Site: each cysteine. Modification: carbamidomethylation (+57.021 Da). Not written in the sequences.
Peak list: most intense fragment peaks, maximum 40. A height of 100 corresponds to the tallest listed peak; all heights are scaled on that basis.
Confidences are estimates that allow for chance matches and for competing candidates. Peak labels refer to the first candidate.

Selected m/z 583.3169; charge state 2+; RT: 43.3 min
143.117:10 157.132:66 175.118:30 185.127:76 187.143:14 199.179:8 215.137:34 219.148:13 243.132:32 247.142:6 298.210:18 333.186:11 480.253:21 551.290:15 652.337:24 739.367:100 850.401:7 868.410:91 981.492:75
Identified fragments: 157.132 (a2), 175.118 (y1), 185.127 (b2), 215.137 (internal-LE-CO), 243.132 (internal-LE), 298.210 (b3), 333.186 (y3), 480.253 (y4), 551.290 (y5), 652.337 (y6), 739.367 (y7), 850.401 (y8-H2O), 868.410 (y8), 981.492 (y9)
Candidate sequences:
* ALLESTAFGTR, probability 99%
Mods: none; Mass error: +4.6 ppm

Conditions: The sample: organism: Homo sapiens; material: dental calculus (ancient). The digesting enzyme was trypsin. Recorded on Q Exactive HF.